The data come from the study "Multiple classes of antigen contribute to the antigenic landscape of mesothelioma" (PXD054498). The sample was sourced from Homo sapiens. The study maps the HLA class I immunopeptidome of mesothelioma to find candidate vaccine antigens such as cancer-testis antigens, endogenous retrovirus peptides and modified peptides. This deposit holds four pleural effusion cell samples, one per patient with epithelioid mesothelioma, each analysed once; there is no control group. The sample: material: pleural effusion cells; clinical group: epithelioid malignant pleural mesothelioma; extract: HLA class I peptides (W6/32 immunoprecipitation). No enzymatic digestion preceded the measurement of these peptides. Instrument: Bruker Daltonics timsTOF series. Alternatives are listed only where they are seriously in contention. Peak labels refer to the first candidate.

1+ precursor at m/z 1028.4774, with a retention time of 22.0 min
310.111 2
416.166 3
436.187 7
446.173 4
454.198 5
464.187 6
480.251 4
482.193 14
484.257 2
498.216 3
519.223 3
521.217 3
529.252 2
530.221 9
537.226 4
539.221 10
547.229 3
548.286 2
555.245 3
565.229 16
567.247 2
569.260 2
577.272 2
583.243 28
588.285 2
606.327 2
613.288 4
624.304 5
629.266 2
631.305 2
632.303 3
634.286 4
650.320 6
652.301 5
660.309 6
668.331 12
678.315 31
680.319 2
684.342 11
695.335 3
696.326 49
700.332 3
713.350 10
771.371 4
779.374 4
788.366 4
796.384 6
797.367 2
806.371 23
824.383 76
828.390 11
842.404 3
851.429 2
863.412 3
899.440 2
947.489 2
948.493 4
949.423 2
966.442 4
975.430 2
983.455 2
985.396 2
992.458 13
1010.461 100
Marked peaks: 684.34 y5, 771.37 y6 +S, 828.39 y7 +G, 899.44 y8 +A, 482.19 b5, 583.24 b6 +T, 696.33 b7 +L, 824.38 b8 +Q, 464.19 b5-H2O, 565.23 b6-H2O, 678.32 b7-H2O, 806.37 b8-H2O, 454.20 a5, 555.25 a6, 668.33 a7, 796.38 a8, 1010.46 parent-H2O, 480.25 internal HTLQ
Plausible peptides: {"EAGSHTLQW": "confident, 99%"}
Elemental formula: C45H65N13O15
Precursor error: -2.1 ppm
Explained intensity: 70%
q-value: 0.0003
Protein: HLA class I histocompatibility antigen, alpha chain E (HLA-E, P13747)
Position in protein: 110-118
Order not shown by the fragments: none